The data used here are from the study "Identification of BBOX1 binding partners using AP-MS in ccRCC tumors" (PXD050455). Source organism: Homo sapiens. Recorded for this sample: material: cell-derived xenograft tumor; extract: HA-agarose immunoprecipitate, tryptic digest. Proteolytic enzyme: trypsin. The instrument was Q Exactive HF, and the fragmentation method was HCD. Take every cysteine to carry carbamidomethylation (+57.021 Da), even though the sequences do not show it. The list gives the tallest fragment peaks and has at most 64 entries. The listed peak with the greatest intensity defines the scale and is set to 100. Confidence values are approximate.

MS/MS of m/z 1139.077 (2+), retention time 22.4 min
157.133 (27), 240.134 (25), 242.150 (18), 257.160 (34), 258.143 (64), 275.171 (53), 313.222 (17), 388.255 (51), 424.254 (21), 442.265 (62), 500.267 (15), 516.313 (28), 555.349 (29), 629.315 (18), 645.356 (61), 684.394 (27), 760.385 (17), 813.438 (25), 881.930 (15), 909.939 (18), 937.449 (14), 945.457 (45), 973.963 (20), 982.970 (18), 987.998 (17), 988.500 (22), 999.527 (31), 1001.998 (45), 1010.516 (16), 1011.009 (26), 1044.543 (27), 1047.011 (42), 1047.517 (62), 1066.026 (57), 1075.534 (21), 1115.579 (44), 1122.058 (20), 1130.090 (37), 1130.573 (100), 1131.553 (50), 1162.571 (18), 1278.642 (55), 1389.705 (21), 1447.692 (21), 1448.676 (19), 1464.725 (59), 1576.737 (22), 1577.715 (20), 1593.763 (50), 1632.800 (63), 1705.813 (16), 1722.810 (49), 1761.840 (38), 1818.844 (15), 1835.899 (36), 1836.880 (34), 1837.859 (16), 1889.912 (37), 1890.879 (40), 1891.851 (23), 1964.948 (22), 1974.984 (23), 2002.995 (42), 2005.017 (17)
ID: AIKELEEWYARQDEQLQK, 99%
Molecular formula: C101H157N27O33 | Theoretical neutral mass: 2276.1437 Da | Intensity explained: 77% | Cleavages seen: 16 of 17 | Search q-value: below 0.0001 | Source protein: Clathrin light chain A (CLTA, P09496) | Precursor neutral mass: 2276.139 Da
Fragment matches:
* 157.133 = a2
* 242.150 = int(QL)
* 257.160 = y2-18
* 258.143 = y2-17
* 275.171 = y2
* 313.222 = b3
* 388.255 = y3
* 424.254 = b4-18
* 442.265 = b4
* 516.313 = y4
* 555.349 = b5
* 645.356 = y5
* 684.394 = b6
* 760.385 = y6
* 813.438 = b7
* 909.939 = y14-17(2+)
* 945.457 = b15(2+)
* 973.963 = y15-18(2+)
* 982.970 = y15(2+)
* 999.527 = b8
* 1001.998 = b16(2+)
* 1044.543 = y8
* 1047.011 = y16(2+)
* 1047.517 = y16(2+) iso1
* 1066.026 = b17(2+)
* 1115.579 = y9
* 1130.573 = parent-17(2+)
* 1162.571 = b9
* 1278.642 = y10
* 1389.705 = b11
* 1447.692 = y11-17
* 1464.725 = y11
* 1576.737 = y12-17
* 1593.763 = y12
* 1632.800 = b13
* 1722.810 = y13
* 1761.840 = b14
* 1818.844 = y14-17
* 1835.899 = y14
* 1889.912 = b15
* 1964.948 = y15
* 1974.984 = a16
* 2002.995 = b16